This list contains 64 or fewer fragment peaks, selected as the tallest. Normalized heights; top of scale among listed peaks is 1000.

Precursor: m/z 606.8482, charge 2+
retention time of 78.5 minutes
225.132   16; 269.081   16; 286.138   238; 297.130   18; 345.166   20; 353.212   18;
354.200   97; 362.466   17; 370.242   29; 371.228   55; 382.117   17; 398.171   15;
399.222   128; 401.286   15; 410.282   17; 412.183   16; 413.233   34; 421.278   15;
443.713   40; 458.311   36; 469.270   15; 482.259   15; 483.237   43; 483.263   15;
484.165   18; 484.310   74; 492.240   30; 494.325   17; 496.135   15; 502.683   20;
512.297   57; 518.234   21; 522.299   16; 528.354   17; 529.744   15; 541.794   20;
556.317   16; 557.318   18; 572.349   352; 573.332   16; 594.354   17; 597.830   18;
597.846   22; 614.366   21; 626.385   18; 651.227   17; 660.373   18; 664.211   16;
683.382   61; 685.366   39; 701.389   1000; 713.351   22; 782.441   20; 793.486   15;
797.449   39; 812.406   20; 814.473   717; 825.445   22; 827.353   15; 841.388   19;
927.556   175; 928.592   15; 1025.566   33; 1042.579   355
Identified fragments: {"y3 +LLR": 401.286, "y5 +NG": 572.349, "y6 +E": 701.389, "y7 +L": 814.473, "y8 +L": 927.556, "y9 +D": 1042.579, "b3 +GLD": 286.138, "b4 +L": 399.222, "b8": 812.406, "y6-H2O": 683.382, "y7-NH3": 797.449, "y9-NH3": 1025.566, "a4": 371.228, "p-H2O^2": 597.846}
ID: GLDLLENGLLR (near certain)
Mods: none
Calculated monoisotopic mass: 1211.6874 Da
Precursor mass error: -4.6 ppm
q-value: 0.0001
From protein: Glomulin, FKBP associated protein (GLMN, E1BA27)
Protein positions: 336-346
Species: Bos taurus
Neutral mass: 1211.682 Da
Order not shown by the fragments: G1-L2, N7-G8, L9-R11

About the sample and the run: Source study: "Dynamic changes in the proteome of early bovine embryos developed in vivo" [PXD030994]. Sample species: Bos taurus. Experimental condition: strain: Holstein (donor dams); material: pooled embryos; setting: developed in vivo; time: blastocyst. Protease used: trypsin. MS/MS acquired on timsTOF Pro.